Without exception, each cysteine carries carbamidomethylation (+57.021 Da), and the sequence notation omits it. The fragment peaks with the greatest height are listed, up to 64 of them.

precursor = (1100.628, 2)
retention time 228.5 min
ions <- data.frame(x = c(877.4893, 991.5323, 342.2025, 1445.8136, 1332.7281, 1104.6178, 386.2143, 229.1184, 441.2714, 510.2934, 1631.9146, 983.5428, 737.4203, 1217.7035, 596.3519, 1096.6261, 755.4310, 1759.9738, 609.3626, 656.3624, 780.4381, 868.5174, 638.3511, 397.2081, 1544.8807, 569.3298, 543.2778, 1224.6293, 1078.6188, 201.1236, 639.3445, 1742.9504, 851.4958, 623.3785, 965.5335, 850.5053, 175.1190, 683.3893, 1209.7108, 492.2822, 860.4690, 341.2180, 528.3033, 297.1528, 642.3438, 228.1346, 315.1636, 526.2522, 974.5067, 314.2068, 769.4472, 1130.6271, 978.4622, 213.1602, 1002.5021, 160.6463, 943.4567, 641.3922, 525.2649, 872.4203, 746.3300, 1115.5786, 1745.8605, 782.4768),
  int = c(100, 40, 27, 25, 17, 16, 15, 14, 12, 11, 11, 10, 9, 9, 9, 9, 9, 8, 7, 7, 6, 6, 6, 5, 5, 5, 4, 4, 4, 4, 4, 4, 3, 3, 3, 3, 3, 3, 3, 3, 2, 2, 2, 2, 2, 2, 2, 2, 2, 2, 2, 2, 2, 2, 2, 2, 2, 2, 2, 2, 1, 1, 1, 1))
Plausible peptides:
#1 DLLVQSVLDLINPPSPLPNR - 90%
Theoretical neutral mass: 2199.2263 Da
Bond coverage: 16 of 19
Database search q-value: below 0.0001
Order not fixed by the main ion series: D1-L2, P16-L17, P18-N19
Fragment matches: 175.12 = y1, 201.12 = a2, 213.16 = LV internal, 228.13 = VQ internal, 229.12 = b2, 314.21 = a3, 341.22 = LVQ internal, 342.20 = b3, 386.21 = y3, 441.27 = b4, 492.28 = PPSPL internal, 569.33 = b5, 596.35 = y5, 638.35 = b6-H2O, 656.36 = b6, 683.39 = y6, 737.42 = b7-H2O, 755.43 = b7, 780.44 = y7, 850.51 = b8-H2O, 851.50 = b8-NH3, 860.47 = y8-NH3, 868.52 = b8, 877.49 = y8, 965.53 = b9-H2O, 974.51 = y9-NH3, 983.54 = b9, 991.53 = y9, 1078.62 = b10-H2O, 1096.63 = b10, 1104.62 = y10, 1209.71 = b11, 1217.70 = y11, 1332.73 = y12, 1445.81 = y13, 1544.88 = y14, 1631.91 = y15, 1742.95 = y16-NH3, 1759.97 = y16

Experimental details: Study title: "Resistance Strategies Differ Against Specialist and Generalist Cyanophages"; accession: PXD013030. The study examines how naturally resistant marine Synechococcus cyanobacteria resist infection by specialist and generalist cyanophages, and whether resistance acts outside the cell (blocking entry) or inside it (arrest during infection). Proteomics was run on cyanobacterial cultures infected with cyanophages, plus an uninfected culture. The sample: organism: Synechococcus; treatment: cyanophage infection. Protein cleavage by trypsin. Data were collected with HCD fragmentation on Q Exactive.